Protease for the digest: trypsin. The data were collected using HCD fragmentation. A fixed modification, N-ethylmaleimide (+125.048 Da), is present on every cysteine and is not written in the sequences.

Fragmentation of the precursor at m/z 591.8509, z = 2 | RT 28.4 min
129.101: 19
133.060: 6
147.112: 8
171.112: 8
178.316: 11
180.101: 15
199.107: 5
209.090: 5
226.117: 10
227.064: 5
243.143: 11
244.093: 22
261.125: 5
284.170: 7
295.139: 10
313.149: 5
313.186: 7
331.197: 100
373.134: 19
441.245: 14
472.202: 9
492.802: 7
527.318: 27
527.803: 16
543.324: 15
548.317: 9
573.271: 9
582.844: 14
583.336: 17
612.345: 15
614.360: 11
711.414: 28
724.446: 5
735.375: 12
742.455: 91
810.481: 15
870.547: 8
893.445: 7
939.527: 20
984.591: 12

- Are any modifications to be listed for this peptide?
  No modification to report.

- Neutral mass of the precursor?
  Subtract 1.00728 from the m/z and multiply the result by 2: 1181.687 Da.

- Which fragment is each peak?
  147.112: y1 | 742.455: y6 | 870.547: y7 | 984.591: y8 | 492.802: y8++ | 543.324: y9++ | 199.107: b2 | 313.149: b3 | 441.245: b4 | 129.101: y1-H2O | 724.446: y6-H2O | 295.139: b3-H2O | 171.112: a2 | 582.844: p-H2O++ | 583.336: p-NH3++

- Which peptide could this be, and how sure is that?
  1) PTNKPTIQRK 0.99

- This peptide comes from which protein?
  FGENESH: predicted gene_15.107 protein (FGENESH: predicted gene_15.107, A0A0K3CR67, Rhodotorula toruloides), residues 242 to 251; it is shared, with other genes numbering 3.

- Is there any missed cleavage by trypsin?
  missed=1; after R9.